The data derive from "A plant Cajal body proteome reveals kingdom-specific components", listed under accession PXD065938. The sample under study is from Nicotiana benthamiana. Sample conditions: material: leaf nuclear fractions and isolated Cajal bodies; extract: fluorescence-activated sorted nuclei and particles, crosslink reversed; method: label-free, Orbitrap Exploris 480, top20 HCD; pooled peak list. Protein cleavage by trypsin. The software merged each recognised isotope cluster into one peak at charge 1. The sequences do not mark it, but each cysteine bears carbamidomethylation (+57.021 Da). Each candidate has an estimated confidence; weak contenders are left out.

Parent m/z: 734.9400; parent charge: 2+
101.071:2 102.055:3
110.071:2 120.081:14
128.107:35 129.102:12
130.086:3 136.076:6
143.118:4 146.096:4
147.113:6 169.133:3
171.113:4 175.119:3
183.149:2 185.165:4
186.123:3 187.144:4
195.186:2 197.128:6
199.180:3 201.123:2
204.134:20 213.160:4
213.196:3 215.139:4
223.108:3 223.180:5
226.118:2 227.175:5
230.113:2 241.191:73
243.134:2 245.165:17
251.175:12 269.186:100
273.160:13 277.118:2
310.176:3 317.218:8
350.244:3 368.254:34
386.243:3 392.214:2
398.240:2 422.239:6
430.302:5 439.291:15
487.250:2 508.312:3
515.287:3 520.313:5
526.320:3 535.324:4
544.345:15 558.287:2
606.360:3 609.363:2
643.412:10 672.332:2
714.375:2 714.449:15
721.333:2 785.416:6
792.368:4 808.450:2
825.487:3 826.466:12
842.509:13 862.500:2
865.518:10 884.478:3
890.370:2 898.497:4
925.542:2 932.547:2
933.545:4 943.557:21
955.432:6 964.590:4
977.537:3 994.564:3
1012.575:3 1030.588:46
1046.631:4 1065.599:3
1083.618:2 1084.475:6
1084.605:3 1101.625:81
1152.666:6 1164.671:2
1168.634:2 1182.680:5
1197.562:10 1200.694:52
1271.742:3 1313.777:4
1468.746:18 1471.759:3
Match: (+42.01)-LLVASTQAVNLIGK
ID confidence: likely, 65%
Could also be: none of these [long shot, 35%]
Observed mass: 1467.865 Da
Peak identities: 101.071 is imm(Q) | 128.107 is a1 | 129.102 is y1-H2O | 130.086 is y1-NH3 | 143.118 is int(VA-CO) | 147.113 is y1 | 171.113 is int(VA) | 185.165 is int(LV-CO) | 186.123 is y2-H2O | 199.180 is int(LI-CO) | 204.134 is y2 | 213.160 is int(LV) | 227.175 is int(LI) | 230.113 is int(TQ) | 241.191 is a2 | 251.175 is b2-H2O | 269.186 is b2 | 317.218 is y3 | 350.244 is b3-H2O | 368.254 is b3 | 398.240 is int(AVNL) | 430.302 is y4 | 439.291 is b4 | 508.312 is b5-H2O | 526.320 is b5 | 544.345 is y5 | 609.363 is b6-H2O | 643.412 is y6 | 714.449 is y7 | 808.450 is b8-H2O | 825.487 is y8-NH3 | 826.466 is b8 | 842.509 is y8 | 925.542 is b9 | 943.557 is y9 | 1012.575 is y10-H2O | 1030.588 is y10 | 1083.618 is y11-H2O | 1084.605 is y11-NH3 | 1101.625 is y11 | 1152.666 is b11 | 1182.680 is y12-H2O | 1200.694 is y12 | 1313.777 is y13